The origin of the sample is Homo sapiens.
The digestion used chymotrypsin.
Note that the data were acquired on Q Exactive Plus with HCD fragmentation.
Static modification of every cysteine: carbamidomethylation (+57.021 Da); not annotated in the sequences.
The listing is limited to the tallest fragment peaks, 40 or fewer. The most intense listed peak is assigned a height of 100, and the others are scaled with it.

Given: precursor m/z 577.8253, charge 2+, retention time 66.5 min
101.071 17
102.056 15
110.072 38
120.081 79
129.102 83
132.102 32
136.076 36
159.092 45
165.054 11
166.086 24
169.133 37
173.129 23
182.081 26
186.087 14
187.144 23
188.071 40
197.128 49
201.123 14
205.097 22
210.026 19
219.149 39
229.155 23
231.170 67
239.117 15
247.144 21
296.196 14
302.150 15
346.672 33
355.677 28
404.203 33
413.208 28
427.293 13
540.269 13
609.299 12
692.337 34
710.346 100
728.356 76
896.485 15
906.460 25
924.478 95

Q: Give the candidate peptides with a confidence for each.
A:
- HTLTSSTPVVL - 99%

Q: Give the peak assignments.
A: imm(H) 110.072 | y1 132.102 | internal PV-CO 169.133 | internal PV 197.128 | y2 231.170 | b2 239.117 | internal PVV 296.196 | b7-H2O(2+) 355.677 | b8-H2O(2+) 404.203 | b8(2+) 413.208 | y4 427.293 | b6-H2O 609.299 | b7-H2O 710.346 | b7 728.356 | a9 896.485 | b9-H2O 906.460 | b9 924.478